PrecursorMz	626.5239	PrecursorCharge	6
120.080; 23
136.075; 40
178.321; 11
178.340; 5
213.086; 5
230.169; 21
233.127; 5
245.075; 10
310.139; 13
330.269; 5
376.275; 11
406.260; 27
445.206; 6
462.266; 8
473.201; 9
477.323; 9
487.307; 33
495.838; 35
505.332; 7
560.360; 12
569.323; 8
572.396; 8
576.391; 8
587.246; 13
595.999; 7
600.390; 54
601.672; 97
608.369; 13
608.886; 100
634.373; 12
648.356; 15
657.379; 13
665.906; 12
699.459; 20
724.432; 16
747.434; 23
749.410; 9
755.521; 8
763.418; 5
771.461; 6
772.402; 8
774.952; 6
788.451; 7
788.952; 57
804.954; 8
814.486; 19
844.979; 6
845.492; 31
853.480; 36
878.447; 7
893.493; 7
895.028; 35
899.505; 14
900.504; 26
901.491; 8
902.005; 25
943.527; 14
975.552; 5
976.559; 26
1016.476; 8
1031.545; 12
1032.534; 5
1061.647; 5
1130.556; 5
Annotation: 120.080 [immonium F], 136.075 [immonium Y], 213.086 [int(PD)], 230.169 [cleaved tag], 245.075 [int(DE)], 310.139 [int(PPD)], 376.275 [y1], 406.260 [y7^3], 473.201 [int(YPPD)], 477.323 [y2], 487.307 [b3], 495.838 [y5^2], 505.332 [int(FK[TMT6plex])], 560.360 [y6^2], 569.323 [y11^3], 572.396 [a4], 576.391 [y3], 587.246 [int(PPDYN)], 600.390 [b4], 601.672 [y12^3], 608.886 [y7^2], 634.373 [int(EFK[TMT6plex])], 665.906 [y8^2], 699.459 [b5], 724.432 [b9^2], 747.434 [y9^2], 763.418 [int(EFK[TMT6plex]E)], 788.952 [b10^2], 804.954 [y10^2], 814.486 [b6], 845.492 [b11^2], 853.480 [y11^2], 893.493 [y12-17^2], 895.028 [b12^2], 902.005 [y12^2], 943.527 [b7], 976.559 [b13^2]
Call: [TMT6plex]-LGSLVDEFK[TMT6plex]ELVYPPDYNPEGK[TMT6plex]VTK[TMT6plex]
Confidence: 99%
Modifications: a TMT 6/10/11-plex tag on the N-terminus, a TMT 6/10/11-plex tag on K9, a TMT 6/10/11-plex tag on K22 and a TMT 6/10/11-plex tag on K25
Formula: C163[13C]16H281N33[15N]4O49
Taxon: Homo sapiens
Observed mass: 3753.100 Da
Residues whose order the peaks leave open: L1-S3, F8-K9, G21-K22

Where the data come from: Derived from Homo sapiens. Digest: trypsin. Fragmentation: HCD; instrument: Orbitrap Fusion Lumos.